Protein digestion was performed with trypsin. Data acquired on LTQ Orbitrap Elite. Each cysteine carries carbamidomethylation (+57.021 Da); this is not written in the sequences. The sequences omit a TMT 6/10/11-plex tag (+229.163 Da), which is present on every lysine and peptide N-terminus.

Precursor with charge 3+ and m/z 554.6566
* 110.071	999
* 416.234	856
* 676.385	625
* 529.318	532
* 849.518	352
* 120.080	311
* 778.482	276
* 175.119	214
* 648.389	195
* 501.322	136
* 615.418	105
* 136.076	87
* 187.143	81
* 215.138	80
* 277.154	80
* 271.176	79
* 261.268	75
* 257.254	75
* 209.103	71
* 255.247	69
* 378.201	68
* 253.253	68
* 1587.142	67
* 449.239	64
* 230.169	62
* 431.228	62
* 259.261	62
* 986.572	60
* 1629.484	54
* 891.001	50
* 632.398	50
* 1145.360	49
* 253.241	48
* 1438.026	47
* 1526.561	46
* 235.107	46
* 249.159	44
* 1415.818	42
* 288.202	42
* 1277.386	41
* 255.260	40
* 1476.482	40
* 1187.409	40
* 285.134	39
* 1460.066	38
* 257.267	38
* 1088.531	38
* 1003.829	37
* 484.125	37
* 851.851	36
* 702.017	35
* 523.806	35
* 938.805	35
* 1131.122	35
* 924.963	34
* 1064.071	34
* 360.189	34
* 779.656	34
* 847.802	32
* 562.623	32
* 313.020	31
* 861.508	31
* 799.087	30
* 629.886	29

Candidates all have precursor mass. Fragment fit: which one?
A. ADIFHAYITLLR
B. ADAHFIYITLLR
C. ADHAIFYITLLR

A - ADIFHAYITLLR.

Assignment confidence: 99%
Fragment matches:
110.071	imm. H
120.080	imm. F
136.076	imm. Y
175.119	y_1
187.143	internal-IT-CO
209.103	internal-HA
215.138	internal-IT
230.169	whole tag
235.107	internal-AY
249.159	internal-YI-CO
271.176	y_2-NH3
277.154	internal-YI
285.134	internal-FH
288.202	y_2
360.189	internal-YIT-H2O
378.201	internal-YIT
416.234	b_2
449.239	internal-AYIT
501.322	a_3
529.318	b_3
615.418	y_5
648.389	a_4
676.385	b_4
778.482	y_6
849.518	y_7
986.572	y_8